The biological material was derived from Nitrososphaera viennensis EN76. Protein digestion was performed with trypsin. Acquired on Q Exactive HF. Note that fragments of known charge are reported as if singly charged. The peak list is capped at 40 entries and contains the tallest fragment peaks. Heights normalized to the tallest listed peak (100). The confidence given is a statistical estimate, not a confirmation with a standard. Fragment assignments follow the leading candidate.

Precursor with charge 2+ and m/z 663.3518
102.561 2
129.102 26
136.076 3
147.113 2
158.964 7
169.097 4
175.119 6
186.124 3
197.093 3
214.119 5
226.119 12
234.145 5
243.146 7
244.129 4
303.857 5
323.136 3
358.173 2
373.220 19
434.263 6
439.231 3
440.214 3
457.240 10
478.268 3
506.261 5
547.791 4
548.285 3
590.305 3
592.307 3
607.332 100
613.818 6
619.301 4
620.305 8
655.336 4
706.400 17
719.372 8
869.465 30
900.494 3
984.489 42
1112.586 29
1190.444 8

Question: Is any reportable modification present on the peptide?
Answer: The answer is no.

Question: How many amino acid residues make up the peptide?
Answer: 11 residues in total.

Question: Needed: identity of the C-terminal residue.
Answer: Arginine (R)

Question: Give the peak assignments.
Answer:
175.119: y1
373.220: y3
607.332: y5
706.400: y6
869.465: y7
984.489: y8
1112.586: y9
613.818: y10(2+)
214.119: b2
457.240: b4
620.305: b5
719.372: b6
590.305: y5-NH3
547.791: y9-H2O(2+)
548.285: y9-NH3(2+)
197.093: b2-NH3
439.231: b4-H2O
440.214: b4-NH3
186.124: a2
592.307: a5
243.146: int(NK)
244.129: int(KD)
358.173: int(NKD)
506.261: int(KDYV)
136.076: imm. Y

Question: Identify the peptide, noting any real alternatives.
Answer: VNKDYVPHPTR
P(correct): 99%

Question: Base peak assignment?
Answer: It is y5 at m/z 607.332: the last 5 residues (PHPTR), charge 1+.